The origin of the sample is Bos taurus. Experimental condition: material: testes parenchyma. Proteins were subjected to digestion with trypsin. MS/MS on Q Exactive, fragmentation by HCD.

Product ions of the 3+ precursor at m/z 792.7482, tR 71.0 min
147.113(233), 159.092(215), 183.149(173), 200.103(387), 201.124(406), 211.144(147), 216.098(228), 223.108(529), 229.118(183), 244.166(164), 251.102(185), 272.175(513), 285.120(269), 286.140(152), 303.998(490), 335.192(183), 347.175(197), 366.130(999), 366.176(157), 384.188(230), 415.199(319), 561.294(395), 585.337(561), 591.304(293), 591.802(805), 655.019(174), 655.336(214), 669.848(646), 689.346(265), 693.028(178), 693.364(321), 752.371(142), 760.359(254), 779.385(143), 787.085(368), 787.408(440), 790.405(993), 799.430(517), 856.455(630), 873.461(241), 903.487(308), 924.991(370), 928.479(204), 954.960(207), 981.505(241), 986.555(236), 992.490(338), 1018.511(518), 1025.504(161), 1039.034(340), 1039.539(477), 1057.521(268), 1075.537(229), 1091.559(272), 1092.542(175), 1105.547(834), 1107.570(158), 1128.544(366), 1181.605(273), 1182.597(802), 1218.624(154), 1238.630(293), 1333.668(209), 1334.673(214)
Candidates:
1) WIDIHNPATNEVIGRVPESTK	0.99
Mods: none
Formula: C105H166N30O33
Precursor error: -0.2 ppm
Intensity explained: 29%
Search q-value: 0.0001
From protein: Methylmalonate-semialdehyde/malonate-semialdehyde dehydrogenase [acylating], mitochondrial (ALDH6A1, Q07536)
Order taken from the database: W1-I2, P7-V12, G14-V16, P17-E18, S19-T20
Peak identities:
147.113(233) (y1), 159.092(215) (immonium W), 183.149(173) (?), 200.103(387) (?), 201.124(406) (?), 211.144(147) (?), 216.098(228) (?), 223.108(529) (?), 229.118(183) (?), 244.166(164) (?), 251.102(185) (?), 272.175(513) (a2), 285.120(269) (?), 286.140(152) (?), 303.998(490) (?), 335.192(183) (y3), 347.175(197) (?), 366.130(999) (?), 366.176(157) (internal-DIH), 384.188(230) (internal-NPAT), 415.199(319) (b3), 561.294(395) (y5), 585.337(561) (?), 591.304(293) (?), 591.802(805) (?), 655.019(174) (?), 655.336(214) (?), 669.848(646) (?), 689.346(265) (?), 693.028(178) (y19(3+)), 693.364(321) (y19(3+) iso1), 752.371(142) (b13(2+)), 760.359(254) (?), 779.385(143) (b6), 787.085(368) (p-NH3(3+)), 787.408(440) (?), 790.405(993) (?), 799.430(517) (y15(2+)), 856.455(630) (y16(2+)), 873.461(241) (?), 903.487(308) (?), 924.991(370) (y17(2+)), 928.479(204) (?), 954.960(207) (?), 981.505(241) (y18(2+)), 986.555(236) (y9), 992.490(338) (?), 1018.511(518) (?), 1025.504(161) (?), 1039.034(340) (y19(2+)), 1039.539(477) (y19(2+) iso1), 1057.521(268) (?), 1075.537(229) (?), 1091.559(272) (?), 1092.542(175) (?), 1105.547(834) (?), 1107.570(158) (?), 1128.544(366) (?), 1181.605(273) (?), 1182.597(802) (?), 1218.624(154) (?), 1238.630(293) (?), 1333.668(209) (?), 1334.673(214) (?)